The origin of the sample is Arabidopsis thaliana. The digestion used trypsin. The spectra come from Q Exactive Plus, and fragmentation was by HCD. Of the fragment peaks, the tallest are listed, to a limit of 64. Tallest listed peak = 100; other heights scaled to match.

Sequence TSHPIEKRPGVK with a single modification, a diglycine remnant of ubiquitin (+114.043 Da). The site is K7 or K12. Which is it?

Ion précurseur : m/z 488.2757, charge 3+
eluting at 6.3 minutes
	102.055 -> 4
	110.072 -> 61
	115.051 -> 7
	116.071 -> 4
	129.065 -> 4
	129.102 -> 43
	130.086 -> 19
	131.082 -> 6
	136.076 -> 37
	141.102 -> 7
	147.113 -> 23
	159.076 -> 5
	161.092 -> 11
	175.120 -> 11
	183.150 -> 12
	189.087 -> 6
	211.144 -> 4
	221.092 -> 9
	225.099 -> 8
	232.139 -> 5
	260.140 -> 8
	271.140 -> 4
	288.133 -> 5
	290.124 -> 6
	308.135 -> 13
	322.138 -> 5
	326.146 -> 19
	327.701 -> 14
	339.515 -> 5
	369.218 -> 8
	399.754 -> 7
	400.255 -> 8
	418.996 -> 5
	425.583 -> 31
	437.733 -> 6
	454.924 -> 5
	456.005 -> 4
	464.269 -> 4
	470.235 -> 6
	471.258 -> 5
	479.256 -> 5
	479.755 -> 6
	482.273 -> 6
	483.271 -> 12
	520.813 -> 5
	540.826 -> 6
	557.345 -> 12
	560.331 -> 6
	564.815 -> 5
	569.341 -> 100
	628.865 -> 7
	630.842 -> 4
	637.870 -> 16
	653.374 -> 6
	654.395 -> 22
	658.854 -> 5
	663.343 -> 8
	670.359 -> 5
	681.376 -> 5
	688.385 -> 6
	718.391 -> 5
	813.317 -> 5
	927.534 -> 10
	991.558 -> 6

Compatible with y1 at 147.113, y4 at 400.255 and b11^2 at 658.854: K7. Not compatible: K12. The residue carrying it is K7: TSHPIEK[+114.0429]RPGVK.

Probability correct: 0.99
Ion assignments: 102.055: imm(E), 110.072: imm(H), 129.102: y1-18, 130.086: y1-17, 147.113: y1, 161.092: a2, 183.150: int. PI-28, 189.087: b2, 211.144: int. PI, 225.099: int. SH, 308.135: b3-18, 326.146: b3, 399.754: y6^2, 400.255: y4, 425.583: y10^3, 464.269: y7^2, 482.273: prec-18^3, 520.813: y8^2, 560.331: y9-18^2, 569.341: y9^2, 628.865: y10-18^2, 637.870: y10^2, 658.854: b11^2, 681.376: y11^2, 927.534: y7